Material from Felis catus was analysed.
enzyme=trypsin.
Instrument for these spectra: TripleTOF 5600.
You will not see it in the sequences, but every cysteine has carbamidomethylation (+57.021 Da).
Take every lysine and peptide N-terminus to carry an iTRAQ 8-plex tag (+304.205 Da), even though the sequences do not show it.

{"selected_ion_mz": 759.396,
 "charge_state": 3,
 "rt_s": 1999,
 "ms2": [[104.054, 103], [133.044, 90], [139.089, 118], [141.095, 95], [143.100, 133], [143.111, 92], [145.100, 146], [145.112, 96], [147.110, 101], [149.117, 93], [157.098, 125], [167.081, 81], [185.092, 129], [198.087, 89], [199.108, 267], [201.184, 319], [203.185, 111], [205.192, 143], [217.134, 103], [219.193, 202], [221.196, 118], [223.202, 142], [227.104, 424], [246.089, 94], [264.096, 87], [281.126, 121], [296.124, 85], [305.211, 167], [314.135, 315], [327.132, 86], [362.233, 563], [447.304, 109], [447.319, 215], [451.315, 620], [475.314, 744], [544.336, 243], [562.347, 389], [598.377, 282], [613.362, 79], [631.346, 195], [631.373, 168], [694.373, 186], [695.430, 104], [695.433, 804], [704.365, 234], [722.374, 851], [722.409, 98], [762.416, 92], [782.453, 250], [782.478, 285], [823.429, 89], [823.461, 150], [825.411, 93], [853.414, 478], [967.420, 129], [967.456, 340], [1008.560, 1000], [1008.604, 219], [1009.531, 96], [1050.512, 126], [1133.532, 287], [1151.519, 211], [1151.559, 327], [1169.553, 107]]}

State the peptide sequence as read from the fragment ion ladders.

Taking the precursor at m/z 759.396 with its charge of 3+, we get a neutral mass of 2275.166 Da.

y series, read from the C-terminus, starting from water plus a proton (19.018):
y1 451.315: +432.297 = K(+304.21)
y2 598.377: +147.062 = F
y3 695.433: +97.056 = P
y ion 1008.560: +313.127 = a gap, not read here
Spacing between the final y ion and MH+: 1267.61 = a gap, not read here

b ions: N-terminus first, starting mass one proton (1.007):
b1 362.233: +361.226 = G with the terminal +304.21
b2 475.314: +113.081 = L/I
b3 562.347: +87.033 = S
b4 722.374: +160.027 = C(+57.02)
b5 853.414: +131.040 = M
b6 967.456: +114.042 = N
b8 1169.553: +202.097 = a gap that may be A + M, or T + T (this step gives no order)

The complement of y 1008.560 lies 99.07 from b 1169.553: V

Result: GLSCMN[202.097 Da]V[313.127 Da]PFK, incomplete where a mass is shown. Each L may be isoleucine.

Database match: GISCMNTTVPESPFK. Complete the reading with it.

TT weighs 202.095, for the gap of 202.097.
PES weighs 313.127, for the gap of 313.127.
Calculated mass 2275.180 Da; observed 2275.166 Da.

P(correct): 99%
Identified fragments: y1 = 451.315, y2 = 598.377, y3 = 695.433, y6 = 1008.560, b1 = 362.233, b2 = 475.314, b3 = 562.347, b4 = 722.374, b5 = 853.414, b6 = 967.456, b8 = 1169.553, b3-H2O = 544.336, b4-H2O = 704.365, a2 = 447.319, int SP-CO = 157.098, int SP-H2O = 167.081, int SP = 185.092, int MN = 246.089, immonium M = 104.054, whole tag = 305.211